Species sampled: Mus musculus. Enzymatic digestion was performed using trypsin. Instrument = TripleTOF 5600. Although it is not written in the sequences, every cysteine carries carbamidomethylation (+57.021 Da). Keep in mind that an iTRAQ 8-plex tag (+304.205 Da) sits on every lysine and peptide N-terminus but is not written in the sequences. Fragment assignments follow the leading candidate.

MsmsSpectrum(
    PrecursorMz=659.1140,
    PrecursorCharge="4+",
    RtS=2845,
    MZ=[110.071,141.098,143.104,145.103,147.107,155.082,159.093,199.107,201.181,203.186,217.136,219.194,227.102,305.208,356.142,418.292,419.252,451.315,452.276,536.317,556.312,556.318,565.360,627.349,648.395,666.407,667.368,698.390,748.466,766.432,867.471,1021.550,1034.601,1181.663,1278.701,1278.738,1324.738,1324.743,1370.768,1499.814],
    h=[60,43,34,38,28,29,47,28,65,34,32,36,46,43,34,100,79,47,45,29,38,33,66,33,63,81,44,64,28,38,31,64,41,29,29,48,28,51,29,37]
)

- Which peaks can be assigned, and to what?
    305.208 tag ion
  356.142 internal PEE
  418.292 b1
  451.315 y1
  536.317 y6^2
  565.360 b2
  648.395 b3-H2O
  666.407 b3
  1021.550 b6
  1370.768 y9
  1499.814 y10

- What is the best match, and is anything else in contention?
  IFTPEELEAEVGRYPFK
Assignment confidence: 99%

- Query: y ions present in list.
  y1, y6, y9 and y10.

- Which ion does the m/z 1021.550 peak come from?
  The ion observed at m/z 1021.550 is b6. It represents the first 6 residues (IFTPEE), charge 1+.

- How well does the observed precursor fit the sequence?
  m/z calculated: 659.1163. Resulting error: -3.5 ppm.

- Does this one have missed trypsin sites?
  The peptide has 1, after R13.